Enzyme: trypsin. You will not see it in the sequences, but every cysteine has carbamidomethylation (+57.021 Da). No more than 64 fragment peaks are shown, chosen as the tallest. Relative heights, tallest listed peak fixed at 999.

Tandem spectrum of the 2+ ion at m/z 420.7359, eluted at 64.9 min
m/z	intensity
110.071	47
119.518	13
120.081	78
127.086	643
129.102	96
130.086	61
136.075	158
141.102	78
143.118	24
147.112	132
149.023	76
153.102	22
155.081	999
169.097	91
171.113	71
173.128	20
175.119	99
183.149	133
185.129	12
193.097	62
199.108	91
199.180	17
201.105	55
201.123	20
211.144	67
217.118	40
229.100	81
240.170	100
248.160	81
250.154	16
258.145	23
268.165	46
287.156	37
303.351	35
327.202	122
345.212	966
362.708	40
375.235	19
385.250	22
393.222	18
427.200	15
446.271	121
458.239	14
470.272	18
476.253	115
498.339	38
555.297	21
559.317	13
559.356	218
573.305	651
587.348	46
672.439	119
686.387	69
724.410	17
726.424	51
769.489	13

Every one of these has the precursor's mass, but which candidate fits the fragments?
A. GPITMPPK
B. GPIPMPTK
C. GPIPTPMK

Answer: B
For the b and y ions, the match counts are 6 for A, 9 for B and 7 for C.

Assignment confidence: 0.99
Peaks accounted for: y1 (147.112), y2 (248.160), y3 (345.212), y4 (476.253), y5 (573.305), y5^2+ (287.156), y6 (686.387), b2 (155.081), b3 (268.165), y1-H2O (129.102), y1-NH3 (130.086), y3-H2O (327.202), y4-H2O (458.239), y5-H2O (555.297), b3-H2O (250.154), a2 (127.086), a3 (240.170), int. PT-CO (171.113), int. PI-CO (183.149), int. PT (199.108), int. PM-CO (201.105), int. PI (211.144), int. PM (229.100), int. PMPT (427.200)